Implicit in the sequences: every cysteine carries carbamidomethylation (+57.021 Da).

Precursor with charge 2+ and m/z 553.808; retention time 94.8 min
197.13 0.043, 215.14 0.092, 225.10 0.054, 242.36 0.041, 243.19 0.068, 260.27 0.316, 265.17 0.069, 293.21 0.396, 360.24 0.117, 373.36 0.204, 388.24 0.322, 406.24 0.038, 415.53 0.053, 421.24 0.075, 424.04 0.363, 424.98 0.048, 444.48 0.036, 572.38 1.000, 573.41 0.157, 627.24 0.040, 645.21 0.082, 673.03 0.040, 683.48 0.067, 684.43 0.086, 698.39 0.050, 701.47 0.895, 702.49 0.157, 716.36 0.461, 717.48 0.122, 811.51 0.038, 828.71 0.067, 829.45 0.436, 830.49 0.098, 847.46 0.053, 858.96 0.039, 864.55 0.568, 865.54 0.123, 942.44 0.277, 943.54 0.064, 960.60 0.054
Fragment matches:
mz,ion
260.27,y2 +LK
373.36,y3 +L
444.48,y4 +A
572.38,y5 +Q
701.47,y6 +E
864.55,y7 +Y
406.24,b3 +ELY
242.36,y2-18
683.48,y6-18
684.43,y6-17
225.10,b2-18
388.24,b3-18
645.21,b5-18
716.36,b6-18
829.45,b7-18
942.44,b8-18
215.14,a2
573.41,y5 isotope
702.49,y6 isotope
717.48,b6-18 isotope
830.49,b7-18 isotope
865.54,y7 isotope
Call: ELYEQALLK
Confidence in the match: very strong
Protein match: N-succinylglutamate 5-semialdehyde dehydrogenase (B9G79_17635, A0A1Z3NCT5) | Residues: 429-437 | Observed mass: 1105.601 Da

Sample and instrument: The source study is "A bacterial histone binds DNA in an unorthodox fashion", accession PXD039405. Conditions of this sample: organism: Bdellovibrio bacteriovorus; material: cells; extract: sucrose gradient top fraction (soluble cytosolic proteins); method: LTQ Orbitrap Velos, CID, 120 min stepped gradient. Proteolysis was carried out with trypsin. Ion dissociation was performed by CID. Low-resolution MS/MS; allow 0.5 m/z on fragment masses.